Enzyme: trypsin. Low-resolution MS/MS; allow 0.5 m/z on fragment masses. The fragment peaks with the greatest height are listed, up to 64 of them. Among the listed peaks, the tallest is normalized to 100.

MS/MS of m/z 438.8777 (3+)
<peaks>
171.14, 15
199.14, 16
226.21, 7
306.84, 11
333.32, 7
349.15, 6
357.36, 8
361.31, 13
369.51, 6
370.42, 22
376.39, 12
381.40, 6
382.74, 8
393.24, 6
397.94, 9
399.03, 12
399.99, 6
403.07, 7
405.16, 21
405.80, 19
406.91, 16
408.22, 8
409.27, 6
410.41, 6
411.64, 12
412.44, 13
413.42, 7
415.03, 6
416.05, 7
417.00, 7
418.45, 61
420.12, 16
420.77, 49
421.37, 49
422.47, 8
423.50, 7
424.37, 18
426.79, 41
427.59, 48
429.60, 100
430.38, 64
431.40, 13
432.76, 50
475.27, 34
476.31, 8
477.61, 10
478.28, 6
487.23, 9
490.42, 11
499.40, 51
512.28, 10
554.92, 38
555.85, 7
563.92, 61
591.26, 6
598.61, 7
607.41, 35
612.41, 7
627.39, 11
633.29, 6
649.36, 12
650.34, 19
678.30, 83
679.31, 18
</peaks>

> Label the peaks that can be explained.
y9++ (563.92), y8++ (499.40), b7++ (420.77), y10++ (607.41), y4 (475.27), b2-H2O (171.14), y3 (361.31), y9+++ (376.39), y5++ (306.84), b9-H2O++ (512.28), b8++ (477.61), y6++ (357.36), y4 iso1 (476.31), y5 (612.41)

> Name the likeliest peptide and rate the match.
TSEHFTHNSVR
Assignment confidence: 99%
Alternative assignments: n/a

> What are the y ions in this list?
y3, y4, y5, y6, y8, y9 and y10.

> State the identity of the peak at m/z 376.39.
The peak at m/z 376.39 belongs to y9+++, i.e. the last 9 residues (EHFTHNSVR), charge 3+.

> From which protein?
Serine/threonine-protein phosphatase (CGI_10026072, K1QLM3), residues 241 to 251 (shared; other genes: 1).